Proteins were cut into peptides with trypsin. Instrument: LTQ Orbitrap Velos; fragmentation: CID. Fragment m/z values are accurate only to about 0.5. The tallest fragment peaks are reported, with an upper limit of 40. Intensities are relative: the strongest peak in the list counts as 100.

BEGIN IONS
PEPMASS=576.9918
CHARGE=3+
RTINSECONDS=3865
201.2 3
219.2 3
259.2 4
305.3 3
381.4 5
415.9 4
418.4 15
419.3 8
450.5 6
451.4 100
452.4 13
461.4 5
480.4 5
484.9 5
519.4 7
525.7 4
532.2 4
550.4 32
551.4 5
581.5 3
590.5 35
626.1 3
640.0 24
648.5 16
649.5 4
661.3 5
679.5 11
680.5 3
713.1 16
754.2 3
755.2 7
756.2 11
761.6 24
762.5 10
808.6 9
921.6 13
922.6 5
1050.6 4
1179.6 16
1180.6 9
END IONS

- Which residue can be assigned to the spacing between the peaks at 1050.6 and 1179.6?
  The gap comes to 129.0. The residue that fits is glutamate (E), residue mass 129.0.

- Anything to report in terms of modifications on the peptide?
  Yes, the peptide is modified: an iTRAQ 8-plex tag on the N-terminus, carbamidomethylation on C5 and an iTRAQ 8-plex tag on K9.

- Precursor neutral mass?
  Taking the proton mass 1.00728 off the m/z and then multiplying by 3 gives 1727.954 Da.

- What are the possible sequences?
  (+304.21)-LTELC(+57.02)EEVK(+304.21) (99%)

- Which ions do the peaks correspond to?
  381.4 [b_4++] | 418.4 [b_1+] | 451.4 [y_1+] | 452.4 [y_1+ 13C] | 461.4 [b_5++] | 484.9 [y_5++] | 519.4 [b_2+] | 550.4 [y_2+] | 551.4 [y_2+ 13C] | 581.5 [b_7-H2O++] | 590.5 [b_7++] | 640.0 [b_8++] | 648.5 [b_3+] | 649.5 [b_3+ 13C] | 679.5 [y_3+] | 680.5 [y_3+ 13C] | 761.6 [b_4+] | 762.5 [b_4+ 13C] | 808.6 [y_4+] | 921.6 [b_5+] | 922.6 [b_5+ 13C] | 1050.6 [b_6+] | 1179.6 [b_7+] | 1180.6 [b_7+ 13C]

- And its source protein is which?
  Family with sequence similarity 135, member A (Fam135a, A0A8I5ZQV8, Rattus norvegicus), residues 309 to 317.

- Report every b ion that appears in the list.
  b1, b2, b3, b4, b5, b6, b7 and b8.

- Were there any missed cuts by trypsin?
  Missed cleavages: none.